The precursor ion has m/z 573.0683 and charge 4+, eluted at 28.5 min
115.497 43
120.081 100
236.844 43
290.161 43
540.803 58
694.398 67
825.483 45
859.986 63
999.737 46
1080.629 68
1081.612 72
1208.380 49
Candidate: QASQGVAFIAVHPGTTLSVIHR
How sure: tentative
Could also be: n/a
Observed mass: 2288.244 Da
Peak annotations:
115.497 43 none
120.081 100 imm(F)
236.844 43 none
290.161 43 none
540.803 58 y10(2+)
694.398 67 y13(2+)
825.483 45 y7
859.986 63 y16(2+)
999.737 46 none
1080.629 68 y10
1081.612 72 none
1208.380 49 none

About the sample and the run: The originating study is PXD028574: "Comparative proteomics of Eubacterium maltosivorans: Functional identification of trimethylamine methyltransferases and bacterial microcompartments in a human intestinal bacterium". The sample under study is from Eubacterium maltosivorans. Sample details: material: cells; medium: basal medium with 2.5 g/L peptone and 2.5 g/L yeast extract; treatment: carnitine; dose: 20 mM; time: late exponential phase. Peptides were generated by digestion with trypsin. Precursors were fragmented using HCD; instrument: Orbitrap Exploris 480.